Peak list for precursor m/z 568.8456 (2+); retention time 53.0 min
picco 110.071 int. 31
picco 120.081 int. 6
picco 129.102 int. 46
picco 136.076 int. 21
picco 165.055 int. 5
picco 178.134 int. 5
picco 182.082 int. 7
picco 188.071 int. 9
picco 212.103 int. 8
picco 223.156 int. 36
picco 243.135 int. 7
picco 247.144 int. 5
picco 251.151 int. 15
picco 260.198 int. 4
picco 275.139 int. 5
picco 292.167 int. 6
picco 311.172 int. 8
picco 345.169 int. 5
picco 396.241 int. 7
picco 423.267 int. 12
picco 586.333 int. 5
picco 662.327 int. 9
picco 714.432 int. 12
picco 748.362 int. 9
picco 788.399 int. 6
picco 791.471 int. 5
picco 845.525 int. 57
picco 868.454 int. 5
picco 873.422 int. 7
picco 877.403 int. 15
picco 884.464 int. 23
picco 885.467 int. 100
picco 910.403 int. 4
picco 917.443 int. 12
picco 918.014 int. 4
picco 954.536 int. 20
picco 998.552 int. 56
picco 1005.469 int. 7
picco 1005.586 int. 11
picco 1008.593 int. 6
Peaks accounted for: 845.525 y7 | 136.076 imm Y | 423.267 y7(2+) | 714.432 int PNVFKK | 1005.586 b8 | 311.172 int PNV | 1008.593 y8 | 292.167 b2 | 120.081 imm F | 275.139 b2-NH3 | 586.333 int PNVFK | 260.198 y2
Ranked matches:
1) KYPNVFKKI | 99%
Modifications: none
Elemental formula: C56H89N13O12
Monoisotopic mass: 1135.6754 Da
Intensity explained: 25%
Bonds covered: 4 of 8
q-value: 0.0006
Residues whose order the peaks leave open: P3-K7

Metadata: Material from Homo sapiens was analysed. Sample conditions: material: primary tumor tissue (large intestine); clinical group: colorectal adenocarcinoma; extract: HLA class I peptides (W6/32 immunoprecipitation). No protease was added before measurement. The mass spectrometer was Orbitrap Ascend.